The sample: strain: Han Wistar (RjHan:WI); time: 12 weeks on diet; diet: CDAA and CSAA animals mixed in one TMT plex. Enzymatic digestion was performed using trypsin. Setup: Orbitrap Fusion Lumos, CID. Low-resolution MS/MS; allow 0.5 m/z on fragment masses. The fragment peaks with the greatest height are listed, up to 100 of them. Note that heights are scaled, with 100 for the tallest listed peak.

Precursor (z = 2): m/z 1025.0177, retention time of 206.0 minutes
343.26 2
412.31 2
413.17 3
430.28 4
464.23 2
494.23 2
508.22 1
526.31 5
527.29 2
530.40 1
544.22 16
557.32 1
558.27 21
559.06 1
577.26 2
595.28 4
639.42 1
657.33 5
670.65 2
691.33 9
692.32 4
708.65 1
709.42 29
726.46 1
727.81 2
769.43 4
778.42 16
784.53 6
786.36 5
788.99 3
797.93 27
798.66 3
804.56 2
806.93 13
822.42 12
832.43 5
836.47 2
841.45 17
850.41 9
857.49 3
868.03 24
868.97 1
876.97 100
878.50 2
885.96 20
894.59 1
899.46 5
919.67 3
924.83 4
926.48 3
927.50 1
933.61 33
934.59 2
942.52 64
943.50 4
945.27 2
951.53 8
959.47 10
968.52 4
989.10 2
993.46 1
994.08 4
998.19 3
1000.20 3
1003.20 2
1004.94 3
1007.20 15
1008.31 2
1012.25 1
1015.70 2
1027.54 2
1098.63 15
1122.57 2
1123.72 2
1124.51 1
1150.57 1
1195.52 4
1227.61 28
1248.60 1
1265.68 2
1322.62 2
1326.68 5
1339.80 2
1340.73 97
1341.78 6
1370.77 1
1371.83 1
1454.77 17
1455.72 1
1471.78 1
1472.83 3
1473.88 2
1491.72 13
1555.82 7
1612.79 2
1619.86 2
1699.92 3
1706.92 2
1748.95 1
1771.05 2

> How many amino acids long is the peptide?
It has 17 residues.

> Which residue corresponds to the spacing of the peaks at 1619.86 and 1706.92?
They sit 87.06 apart, and that matches serine (S) (residue mass 87.03).

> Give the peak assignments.
1340.73: b10; 709.42: y7; 1227.61: b9; 558.27: b3; 1454.77: b11; 1098.63: b8; 1491.72: y14; 822.42: y8; 691.33: y7-18; 951.53: y9; 1555.82: b12; 784.53: b5; 1341.78: b10 iso1; 899.46: b6; 430.28: b2; 595.28: y6; 1699.92: b14; 577.26: y6-18; 1265.68: y12; 1619.86: y15; 804.56: y8-18; 1706.92: y16; 1612.79: b13; 1455.72: b11 iso1

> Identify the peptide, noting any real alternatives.
(tmt)-LSQPEDQAEINTGSALF
P(correct): 0.99

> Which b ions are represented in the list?
b2, b3, b5, b6, b8, b9, b10, b11, b12, b13 and b14.